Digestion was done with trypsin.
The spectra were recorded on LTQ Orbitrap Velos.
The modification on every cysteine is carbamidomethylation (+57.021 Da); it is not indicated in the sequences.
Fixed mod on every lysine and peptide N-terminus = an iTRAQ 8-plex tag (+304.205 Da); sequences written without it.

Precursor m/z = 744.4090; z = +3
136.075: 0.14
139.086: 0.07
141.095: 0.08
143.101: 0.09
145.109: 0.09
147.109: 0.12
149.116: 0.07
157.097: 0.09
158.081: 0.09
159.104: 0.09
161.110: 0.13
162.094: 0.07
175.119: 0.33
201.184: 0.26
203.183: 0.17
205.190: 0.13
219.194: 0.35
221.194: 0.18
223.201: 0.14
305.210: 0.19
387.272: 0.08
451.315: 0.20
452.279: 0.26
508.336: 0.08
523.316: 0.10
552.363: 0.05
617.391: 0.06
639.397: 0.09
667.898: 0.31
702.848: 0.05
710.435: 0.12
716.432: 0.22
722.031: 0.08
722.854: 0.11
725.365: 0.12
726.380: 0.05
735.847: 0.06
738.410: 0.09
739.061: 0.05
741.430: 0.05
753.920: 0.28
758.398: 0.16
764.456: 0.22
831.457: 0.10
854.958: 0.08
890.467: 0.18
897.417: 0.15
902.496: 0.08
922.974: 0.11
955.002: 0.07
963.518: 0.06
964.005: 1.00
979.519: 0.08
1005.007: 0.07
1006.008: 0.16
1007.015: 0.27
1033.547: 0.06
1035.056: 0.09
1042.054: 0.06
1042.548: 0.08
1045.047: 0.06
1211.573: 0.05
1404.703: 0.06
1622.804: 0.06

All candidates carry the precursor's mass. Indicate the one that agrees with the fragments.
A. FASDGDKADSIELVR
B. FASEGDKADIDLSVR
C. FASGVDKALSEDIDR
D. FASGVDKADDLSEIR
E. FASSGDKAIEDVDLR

Option: A; peptide: FASDGDKADSIELVR. Count of matched b and y ions: 16 for A, 6 for B, 5 for C, 5 for D and 5 for E.

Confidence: very high
Explained peaks: 175.119 = y1, 305.210 = whole tag, 387.272 = y3, 452.279 = b1, 523.316 = b2, 667.898 = y9^2, 716.432 = y6, 725.365 = b4, 738.410 = prec-H2O^3, 753.920 = y11^2, 758.398 = b9^2, 831.457 = y7, 854.958 = y13^2, 890.467 = y14^2, 897.417 = b6, 902.496 = y8, 922.974 = b12^2, 979.519 = b13^2